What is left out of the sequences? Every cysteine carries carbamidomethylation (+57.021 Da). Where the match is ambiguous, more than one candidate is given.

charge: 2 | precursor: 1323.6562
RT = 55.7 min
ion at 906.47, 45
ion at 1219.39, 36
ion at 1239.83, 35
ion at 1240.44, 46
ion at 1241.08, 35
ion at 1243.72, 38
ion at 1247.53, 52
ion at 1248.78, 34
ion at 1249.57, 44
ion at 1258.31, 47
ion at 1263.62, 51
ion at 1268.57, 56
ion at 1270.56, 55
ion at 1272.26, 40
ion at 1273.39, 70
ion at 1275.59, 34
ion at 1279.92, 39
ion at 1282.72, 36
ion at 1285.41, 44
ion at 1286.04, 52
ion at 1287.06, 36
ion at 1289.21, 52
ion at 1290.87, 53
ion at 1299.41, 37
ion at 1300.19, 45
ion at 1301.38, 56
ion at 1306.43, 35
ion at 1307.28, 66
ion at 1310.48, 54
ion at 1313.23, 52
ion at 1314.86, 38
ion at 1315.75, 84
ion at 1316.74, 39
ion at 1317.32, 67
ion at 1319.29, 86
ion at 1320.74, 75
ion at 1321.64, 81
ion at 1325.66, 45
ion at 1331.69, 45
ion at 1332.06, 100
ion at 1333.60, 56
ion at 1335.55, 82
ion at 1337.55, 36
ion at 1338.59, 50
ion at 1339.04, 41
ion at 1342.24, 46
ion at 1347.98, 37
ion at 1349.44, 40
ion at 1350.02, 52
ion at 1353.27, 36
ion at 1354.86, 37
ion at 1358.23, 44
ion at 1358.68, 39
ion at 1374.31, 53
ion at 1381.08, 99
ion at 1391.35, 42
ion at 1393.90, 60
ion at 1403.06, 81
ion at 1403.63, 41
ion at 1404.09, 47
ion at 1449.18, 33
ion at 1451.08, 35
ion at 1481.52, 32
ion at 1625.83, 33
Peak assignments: 906.47 y9+, 1320.74 y13+, 1314.86 precursor-H2O++
Best candidate: SPTVEDIQDIVESTLIDSGNSDIAK
Match confidence: low
Precursor neutral mass: 2645.298 Da

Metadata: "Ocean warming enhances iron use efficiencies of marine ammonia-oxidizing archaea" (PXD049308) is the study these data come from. Sampled organism(s): Nitrosopumilus maritimus SCM1. Mid-exponential cells; proteins extracted by modified bead-beating method, trypsin digested; LC-MS/MS on Dionex nanoLC coupled to Thermo Orbitrap Fusion. Experimental condition: strain: SCM1; material: whole cells; medium: trace metal clean medium with 1 mM ammonia. Enzymatic digestion was performed using trypsin. Instrument for these spectra: Orbitrap Fusion. Fragments were measured at unit resolution, so match them within 0.5 m/z.